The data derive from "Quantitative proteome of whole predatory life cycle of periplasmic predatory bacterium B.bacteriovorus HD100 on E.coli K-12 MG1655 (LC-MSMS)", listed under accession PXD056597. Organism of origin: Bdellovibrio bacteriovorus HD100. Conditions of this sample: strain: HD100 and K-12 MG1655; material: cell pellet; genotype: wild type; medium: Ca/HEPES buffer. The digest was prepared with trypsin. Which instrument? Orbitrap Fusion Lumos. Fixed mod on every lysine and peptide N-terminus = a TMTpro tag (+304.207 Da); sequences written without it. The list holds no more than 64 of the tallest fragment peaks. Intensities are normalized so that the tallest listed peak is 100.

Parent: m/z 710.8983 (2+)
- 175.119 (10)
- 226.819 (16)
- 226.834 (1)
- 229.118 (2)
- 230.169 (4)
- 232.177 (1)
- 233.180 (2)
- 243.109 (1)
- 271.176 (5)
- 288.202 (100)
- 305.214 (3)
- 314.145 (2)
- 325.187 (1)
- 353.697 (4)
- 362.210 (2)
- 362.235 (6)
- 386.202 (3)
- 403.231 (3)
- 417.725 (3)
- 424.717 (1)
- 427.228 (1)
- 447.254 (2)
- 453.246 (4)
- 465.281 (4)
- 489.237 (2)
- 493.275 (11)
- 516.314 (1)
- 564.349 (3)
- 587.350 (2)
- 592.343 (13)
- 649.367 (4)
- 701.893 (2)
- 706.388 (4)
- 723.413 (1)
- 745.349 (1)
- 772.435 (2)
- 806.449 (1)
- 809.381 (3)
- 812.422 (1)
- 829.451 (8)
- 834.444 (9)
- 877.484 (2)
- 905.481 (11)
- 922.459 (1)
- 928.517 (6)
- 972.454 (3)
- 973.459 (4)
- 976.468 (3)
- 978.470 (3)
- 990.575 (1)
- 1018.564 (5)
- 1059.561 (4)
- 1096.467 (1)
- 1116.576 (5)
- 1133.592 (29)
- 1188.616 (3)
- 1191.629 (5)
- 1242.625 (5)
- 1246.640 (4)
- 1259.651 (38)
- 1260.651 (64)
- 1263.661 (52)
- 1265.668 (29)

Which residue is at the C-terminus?
R (arginine).

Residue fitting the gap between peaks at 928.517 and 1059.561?
The match is methionine (M): gap 131.044, residue mass 131.040.

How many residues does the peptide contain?
Residues: 11.

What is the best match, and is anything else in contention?
1. GMVGGQAIDLR 99%

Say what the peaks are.
y1 at 175.119; int ID at 229.118; int GGQ at 243.109; y2-NH3 at 271.176; y2 at 288.202; whole tag at 305.214; int GGQA at 314.145; b1 at 362.235; y3-NH3 at 386.202; y3 at 403.231; a2 at 465.281; b2 at 493.275; y4 at 516.314; a3 at 564.349; y5 at 587.350; b3 at 592.343; b4 at 649.367; p-H2O++ at 701.893; b5 at 706.388; y7 at 772.435; a6 at 806.449; y8-NH3 at 812.422; y8 at 829.451; b6 at 834.444; a7 at 877.484; b7 at 905.481; y9 at 928.517; a8 at 990.575; b8 at 1018.564; y10 at 1059.561; b9 at 1133.592

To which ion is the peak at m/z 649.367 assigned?
m/z 649.367 is b4: the first 4 residues (GMVG), charge 1+.

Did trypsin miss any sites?
No.

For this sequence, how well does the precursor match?
Calculated m/z: 710.8987; error: -0.6 ppm.

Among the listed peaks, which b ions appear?
b1, b2, b3, b4, b5, b6, b7, b8 and b9.